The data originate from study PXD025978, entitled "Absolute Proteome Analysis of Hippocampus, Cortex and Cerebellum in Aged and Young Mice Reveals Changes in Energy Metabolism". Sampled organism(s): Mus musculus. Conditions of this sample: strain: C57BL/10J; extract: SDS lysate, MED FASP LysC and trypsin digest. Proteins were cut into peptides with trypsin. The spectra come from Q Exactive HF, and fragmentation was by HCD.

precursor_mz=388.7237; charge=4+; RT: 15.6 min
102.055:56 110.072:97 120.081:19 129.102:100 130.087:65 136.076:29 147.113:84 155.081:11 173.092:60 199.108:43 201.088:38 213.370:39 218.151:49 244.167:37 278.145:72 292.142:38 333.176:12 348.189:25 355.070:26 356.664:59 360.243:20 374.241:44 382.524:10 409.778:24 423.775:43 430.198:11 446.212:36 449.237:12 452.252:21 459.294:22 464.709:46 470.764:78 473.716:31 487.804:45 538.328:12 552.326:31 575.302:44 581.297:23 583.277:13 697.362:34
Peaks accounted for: [(147.113, "y1 +K"), (348.189, "y4 +GSG"), (449.237, "y5 +T"), (374.241, "b6(2+)"), (423.775, "b7(2+) +V"), (459.294, "b8(2+) +A"), (487.804, "b9(2+) +G"), (552.326, "b10(2+) +E"), (129.102, "y1-H2O"), (130.087, "y1-NH3"), (102.055, "Imm-E"), (110.072, "Imm-H")]
Putative peptide: RHRVVVVAGETGSGK (0.99)
PTMs: none
Chemical formula: C65H114N24O20
Matched intensity: 40%
Bonds covered: 7 of 14
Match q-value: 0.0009
Protein: ATP-dependent RNA helicase DHX29 (Dhx29, Q6PGC1)
Protein positions: 586-600
Protein's organism: Mus musculus
Precursor neutral mass: 1550.866 Da